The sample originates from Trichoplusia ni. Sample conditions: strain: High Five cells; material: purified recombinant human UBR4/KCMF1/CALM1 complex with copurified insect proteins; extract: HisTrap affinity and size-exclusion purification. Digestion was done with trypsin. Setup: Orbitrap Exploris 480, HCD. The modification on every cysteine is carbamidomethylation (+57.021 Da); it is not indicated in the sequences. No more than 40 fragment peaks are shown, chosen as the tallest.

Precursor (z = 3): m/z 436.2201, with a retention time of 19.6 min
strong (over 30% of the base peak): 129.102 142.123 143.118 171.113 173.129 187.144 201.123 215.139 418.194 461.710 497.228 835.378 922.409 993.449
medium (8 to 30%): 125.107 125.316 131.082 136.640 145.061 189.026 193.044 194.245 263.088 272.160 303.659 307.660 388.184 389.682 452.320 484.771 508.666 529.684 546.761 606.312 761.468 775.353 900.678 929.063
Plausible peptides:
1. LTVASGGDSKKDE [very high]
Modifications: none
Formula: C53H91N15O23
Explained intensity: 73%
Bonds covered: 7 of 12
Protein match: Endoplasmic reticulum transmembrane protein (LOC113502117, A0A7E5WF20)
Protein's organism: Trichoplusia ni
Observed mass: 1305.638 Da
Order not shown by the fragments: L1-T2, G7-D8, S9-K11, D12-E13
Fragment annotation: 461.710 -> y9++, 173.129 -> TV-CO internal, 187.144 -> a2, 922.409 -> y9, 993.449 -> y10, 497.228 -> y10++, 201.123 -> TV internal, 835.378 -> y8, 418.194 -> y8++, 215.139 -> b2, 171.113 -> VA internal, 143.118 -> VA-CO internal, 389.682 -> y7++, 303.659 -> y5++, 546.761 -> y11++, 263.088 -> y2, 145.061 -> SG internal, 272.160 -> TVA internal, 388.184 -> GDSK internal, 606.312 -> y5